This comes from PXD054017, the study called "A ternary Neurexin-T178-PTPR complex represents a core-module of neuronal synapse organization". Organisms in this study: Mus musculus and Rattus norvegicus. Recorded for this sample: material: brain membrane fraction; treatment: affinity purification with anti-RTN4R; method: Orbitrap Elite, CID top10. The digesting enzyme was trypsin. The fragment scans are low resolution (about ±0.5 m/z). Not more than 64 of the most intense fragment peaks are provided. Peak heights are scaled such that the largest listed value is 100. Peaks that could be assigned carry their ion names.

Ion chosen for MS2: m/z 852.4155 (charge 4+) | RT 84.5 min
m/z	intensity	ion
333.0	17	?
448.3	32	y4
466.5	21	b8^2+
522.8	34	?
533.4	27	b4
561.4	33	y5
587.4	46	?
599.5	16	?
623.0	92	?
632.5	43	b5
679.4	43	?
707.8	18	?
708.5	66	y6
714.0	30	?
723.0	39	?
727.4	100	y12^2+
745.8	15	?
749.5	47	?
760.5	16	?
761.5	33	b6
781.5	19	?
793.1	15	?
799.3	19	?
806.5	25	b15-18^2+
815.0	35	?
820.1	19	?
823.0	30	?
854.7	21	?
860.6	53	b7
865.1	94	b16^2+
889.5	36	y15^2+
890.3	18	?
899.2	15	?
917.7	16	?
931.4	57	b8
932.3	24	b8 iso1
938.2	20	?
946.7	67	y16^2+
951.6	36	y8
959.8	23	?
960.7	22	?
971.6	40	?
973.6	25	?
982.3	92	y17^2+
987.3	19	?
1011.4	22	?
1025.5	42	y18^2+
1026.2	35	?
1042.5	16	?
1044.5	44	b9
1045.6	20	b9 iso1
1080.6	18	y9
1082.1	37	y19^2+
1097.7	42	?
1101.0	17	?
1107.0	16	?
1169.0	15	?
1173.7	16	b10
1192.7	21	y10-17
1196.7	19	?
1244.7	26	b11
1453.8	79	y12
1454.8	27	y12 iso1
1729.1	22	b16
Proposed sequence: [Carbamidomethyl]-FAEQVEVAIEALSANVPQPFEENEFIDASR (confidence 35%); or FAE[Carbamidomethyl]QVEVAIEALSANVPQPFEENEFIDASR (confidence 25%); or FAEQVE[Carbamidomethyl]VAIEALSANVPQPFEENEFIDASR (confidence 10%)
Observed mass: 3405.633 Da